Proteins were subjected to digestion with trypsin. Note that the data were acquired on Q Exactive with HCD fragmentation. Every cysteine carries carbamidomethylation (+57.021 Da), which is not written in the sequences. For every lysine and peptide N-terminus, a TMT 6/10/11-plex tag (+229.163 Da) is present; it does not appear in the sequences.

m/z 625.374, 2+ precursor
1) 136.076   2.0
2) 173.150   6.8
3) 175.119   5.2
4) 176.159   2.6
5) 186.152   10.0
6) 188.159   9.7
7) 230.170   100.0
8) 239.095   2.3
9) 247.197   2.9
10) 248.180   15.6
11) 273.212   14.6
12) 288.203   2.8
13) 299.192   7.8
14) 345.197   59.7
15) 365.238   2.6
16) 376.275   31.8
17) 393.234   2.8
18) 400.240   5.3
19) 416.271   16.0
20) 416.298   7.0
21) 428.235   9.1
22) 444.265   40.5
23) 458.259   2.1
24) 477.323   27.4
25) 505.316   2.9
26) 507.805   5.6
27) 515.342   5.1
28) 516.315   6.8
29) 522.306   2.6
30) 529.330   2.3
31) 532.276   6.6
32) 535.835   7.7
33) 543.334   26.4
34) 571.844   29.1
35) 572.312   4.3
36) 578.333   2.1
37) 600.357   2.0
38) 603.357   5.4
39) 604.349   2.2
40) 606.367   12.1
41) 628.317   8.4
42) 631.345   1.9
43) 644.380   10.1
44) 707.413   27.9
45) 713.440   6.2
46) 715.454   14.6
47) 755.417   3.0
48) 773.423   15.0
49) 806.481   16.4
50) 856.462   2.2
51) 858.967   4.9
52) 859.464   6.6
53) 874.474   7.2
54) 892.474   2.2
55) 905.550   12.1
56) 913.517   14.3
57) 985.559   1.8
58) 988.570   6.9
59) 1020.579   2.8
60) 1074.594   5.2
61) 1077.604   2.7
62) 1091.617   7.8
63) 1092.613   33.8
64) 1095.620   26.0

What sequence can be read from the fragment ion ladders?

For precursor m/z 625.374 and charge 2+: neutral mass 1248.733 Da.

y series, C-terminal residue first, counted from water plus a proton (19.018):
y1 376.275: +357.257 = K(+229.16)
y2 477.323: +101.048 = T
y3 606.367: +129.044 = E
y4 707.413: +101.046 = T
y5 806.481: +99.068 = V
y6 905.550: +99.069 = V
Last y ion to whole peptide (MH+): 344.19 = D with the terminal +229.16

The b-ion series, read from the N-terminus, with a start of 1.007 (one proton):
b1 345.197: +344.190 = D with the terminal +229.16
b2 444.265: +99.068 = V
b3 543.334: +99.069 = V
b4 644.380: +101.046 = T
b5 773.423: +129.043 = E
b6 874.474: +101.051 = T
Whole peptide (MH+, less water) minus the last b ion: 357.26 = K(+229.16)

The match is DVVTETK (calculated mass 1248.733 Da).

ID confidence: 0.99
Assigned peaks:
| m/z | ion |
|---|---|
| 230.170 | cleaved tag |
| 345.197 | b1 |
| 376.275 | y1 |
| 416.271 | a2 |
| 444.265 | b2 |
| 477.323 | y2 |
| 515.342 | a3 |
| 543.334 | b3 |
| 606.367 | y3 |
| 644.380 | b4 |
| 707.413 | y4 |
| 755.417 | b5-H2O |
| 773.423 | b5 |
| 806.481 | y5 |
| 856.462 | b6-H2O |
| 874.474 | b6 |
| 905.550 | y6 |